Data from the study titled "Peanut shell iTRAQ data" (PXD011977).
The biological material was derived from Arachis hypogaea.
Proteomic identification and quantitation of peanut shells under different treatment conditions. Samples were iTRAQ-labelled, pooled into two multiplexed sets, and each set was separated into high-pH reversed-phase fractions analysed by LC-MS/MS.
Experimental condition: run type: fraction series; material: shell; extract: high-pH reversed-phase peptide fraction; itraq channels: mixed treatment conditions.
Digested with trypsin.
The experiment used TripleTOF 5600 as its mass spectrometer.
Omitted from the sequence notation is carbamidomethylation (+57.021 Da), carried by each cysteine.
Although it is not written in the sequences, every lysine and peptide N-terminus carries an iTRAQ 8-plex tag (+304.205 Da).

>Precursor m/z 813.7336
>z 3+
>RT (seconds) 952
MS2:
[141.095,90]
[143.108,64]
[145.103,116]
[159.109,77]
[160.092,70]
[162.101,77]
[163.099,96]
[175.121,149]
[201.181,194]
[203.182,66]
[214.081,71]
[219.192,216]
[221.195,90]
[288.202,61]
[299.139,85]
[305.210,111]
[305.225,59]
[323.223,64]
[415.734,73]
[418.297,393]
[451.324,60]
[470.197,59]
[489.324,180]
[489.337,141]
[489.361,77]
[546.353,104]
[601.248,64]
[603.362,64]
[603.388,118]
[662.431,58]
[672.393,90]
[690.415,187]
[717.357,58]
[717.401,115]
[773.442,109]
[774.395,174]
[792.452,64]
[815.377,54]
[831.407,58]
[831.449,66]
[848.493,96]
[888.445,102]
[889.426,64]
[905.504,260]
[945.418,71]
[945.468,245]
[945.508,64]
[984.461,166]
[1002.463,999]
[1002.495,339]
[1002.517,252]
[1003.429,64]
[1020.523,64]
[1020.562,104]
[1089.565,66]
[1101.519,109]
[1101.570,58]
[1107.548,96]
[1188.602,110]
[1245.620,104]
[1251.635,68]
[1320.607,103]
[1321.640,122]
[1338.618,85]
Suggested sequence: LAGGSTGGN[+0.9840]SSGSVGGGGGPSNMLR (prob. 90%); or LAGGSTGGNSSGSVGGGGGPSNMLR isolated at M+1 (prob. 10%)
Matched intensity: 59%; From protein: MLO-like protein (MLO, A0A444Y7V0); Position in protein: 565-589; Observed mass: 2438.179 Da
What each peak is (best match): y1 175.121; y2 288.202; int(PSN) 299.139; b1 418.297; b2 489.337; b3 546.353; b4 603.388; b5-H2O 672.393; b5 690.415; b6-H2O 773.442; y7 774.395; y8 831.407; b7 848.493; y9 888.445; b8 905.504; y10 945.468; y11-H2O 984.461; y11 1002.463; b9-H2O 1002.517; b9 1020.523; b10-H2O 1089.565; y12 1101.570; b10 1107.548; y13 1188.602; y14 1245.620; b12 1251.635; b13-H2O 1320.607; b13-NH3 1321.640; b13 1338.618